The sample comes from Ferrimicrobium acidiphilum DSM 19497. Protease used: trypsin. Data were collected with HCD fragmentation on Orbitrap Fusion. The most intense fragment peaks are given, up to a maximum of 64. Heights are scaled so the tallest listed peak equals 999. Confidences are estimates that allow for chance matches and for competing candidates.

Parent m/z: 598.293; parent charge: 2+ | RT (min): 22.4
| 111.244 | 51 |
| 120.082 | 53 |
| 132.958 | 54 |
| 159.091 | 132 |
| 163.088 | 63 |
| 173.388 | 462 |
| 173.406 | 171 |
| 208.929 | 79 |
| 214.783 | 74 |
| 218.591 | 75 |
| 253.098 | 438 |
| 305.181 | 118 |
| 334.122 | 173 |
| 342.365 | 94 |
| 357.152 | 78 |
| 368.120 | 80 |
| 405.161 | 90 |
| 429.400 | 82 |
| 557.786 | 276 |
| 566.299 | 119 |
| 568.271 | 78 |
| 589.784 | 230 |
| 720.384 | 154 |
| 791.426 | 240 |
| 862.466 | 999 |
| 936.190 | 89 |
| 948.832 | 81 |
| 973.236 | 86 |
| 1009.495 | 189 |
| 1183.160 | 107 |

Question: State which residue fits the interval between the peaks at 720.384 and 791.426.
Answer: Subtraction gives 71.042, which matches the residue mass of alanine (A) (71.037).

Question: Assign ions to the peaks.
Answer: 305.18 (y3 +ASK); 720.38 (y7); 791.43 (y8 +A); 862.47 (y9 +A); 1009.50 (y10 +M[Oxidation]); 334.12 (b2 +WM[Oxidation]); 405.16 (b3 +A); 589.78 (precursor-NH3++); 159.09 (immonium W)

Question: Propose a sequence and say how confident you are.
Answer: WM[Oxidation]AASQSLASK
Confidence: 0.99

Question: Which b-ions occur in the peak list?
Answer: b2 and b3.

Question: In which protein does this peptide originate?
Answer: L-glutamate gamma-semialdehyde dehydrogenase (rocA2, A0A0D8FUP3), residues 87 to 97.